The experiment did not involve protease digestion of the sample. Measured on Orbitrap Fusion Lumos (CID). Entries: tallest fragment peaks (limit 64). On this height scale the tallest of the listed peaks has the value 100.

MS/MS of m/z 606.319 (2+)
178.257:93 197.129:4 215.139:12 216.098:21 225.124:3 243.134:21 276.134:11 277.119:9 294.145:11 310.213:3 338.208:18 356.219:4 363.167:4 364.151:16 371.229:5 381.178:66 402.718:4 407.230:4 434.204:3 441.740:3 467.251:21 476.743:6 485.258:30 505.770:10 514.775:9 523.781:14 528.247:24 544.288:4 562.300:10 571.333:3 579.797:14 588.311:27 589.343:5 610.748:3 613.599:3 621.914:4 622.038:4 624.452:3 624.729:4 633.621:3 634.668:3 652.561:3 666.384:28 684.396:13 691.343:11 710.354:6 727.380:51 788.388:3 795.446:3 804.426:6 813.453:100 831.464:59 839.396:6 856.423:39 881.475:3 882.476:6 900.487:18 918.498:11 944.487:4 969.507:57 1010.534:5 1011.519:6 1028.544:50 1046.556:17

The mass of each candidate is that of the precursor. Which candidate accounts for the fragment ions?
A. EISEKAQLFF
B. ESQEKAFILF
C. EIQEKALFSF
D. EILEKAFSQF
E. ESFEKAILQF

D - EILEKAFSQF. b and y ions matched to peaks: 7 for A, 2 for B, 5 for C, 14 for D and 6 for E.

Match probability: 0.99
Annotation:
  294.145 y2
  381.178 y3
  528.247 y4
  727.380 y6
  856.423 y7
  969.507 y8
  243.134 b2
  356.219 b3
  485.258 b4
  684.396 b6
  831.464 b7
  918.498 b8
  1046.556 b9
  523.781 b9++
  276.134 y2-H2O
  277.119 y2-NH3
  363.167 y3-H2O
  364.151 y3-NH3
  710.354 y6-NH3
  839.396 y7-NH3
  476.743 y8-NH3++
  225.124 b2-H2O
  338.208 b3-H2O
  467.251 b4-H2O
  666.384 b6-H2O
  813.453 b7-H2O
  407.230 b7-H2O++
  900.487 b8-H2O
  1028.544 b9-H2O
  514.775 b9-H2O++
  215.139 a2
  216.098 int. SQ
  371.229 int. LEK
  434.204 int. AFSQ